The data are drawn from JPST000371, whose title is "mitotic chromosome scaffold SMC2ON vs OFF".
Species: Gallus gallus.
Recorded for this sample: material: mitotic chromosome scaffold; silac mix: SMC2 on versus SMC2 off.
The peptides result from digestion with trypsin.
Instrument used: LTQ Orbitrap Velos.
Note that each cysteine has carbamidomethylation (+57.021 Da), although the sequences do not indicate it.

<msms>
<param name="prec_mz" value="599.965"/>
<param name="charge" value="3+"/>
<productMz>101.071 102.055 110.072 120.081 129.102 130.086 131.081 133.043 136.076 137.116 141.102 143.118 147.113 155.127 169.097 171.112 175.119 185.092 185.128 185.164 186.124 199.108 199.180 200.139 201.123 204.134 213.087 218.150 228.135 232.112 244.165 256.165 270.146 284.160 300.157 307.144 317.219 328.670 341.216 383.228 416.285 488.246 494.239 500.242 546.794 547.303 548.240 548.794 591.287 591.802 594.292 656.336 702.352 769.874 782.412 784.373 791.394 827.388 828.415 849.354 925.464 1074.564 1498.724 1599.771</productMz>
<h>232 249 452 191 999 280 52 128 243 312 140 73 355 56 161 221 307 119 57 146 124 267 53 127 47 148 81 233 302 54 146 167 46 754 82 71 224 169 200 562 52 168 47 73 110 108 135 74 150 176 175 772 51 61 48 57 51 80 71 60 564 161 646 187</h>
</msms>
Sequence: TPTPCTSKPATPAPSER
Certainty: 0.90
Modifications: only the fixed ones; Elemental formula: C75H124N22O27S; Calculated monoisotopic mass: 1796.8727 Da; Intensity explained: 32%; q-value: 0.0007; Protein's organism: Gallus gallus
Annotation:
| m/z | ion |
|---|---|
| 656.336 | y6 |
| 1498.724 | y14 |
| 925.464 | y9 |
| 175.119 | y1 |
| 199.108 | b2 |
| 102.055 | imm(E) |
| 171.112 | a2 |
| 1599.771 | y15 |
| 594.292 | precursor-17(3+) |
| 328.670 | y6(2+) |
| 488.246 | y4 |
| 133.043 | imm(C(cam)) |
| 300.157 | b3 |
| 828.415 | y8 |
| 791.394 | y15-18(2+) |
| 270.146 | internal-PAT |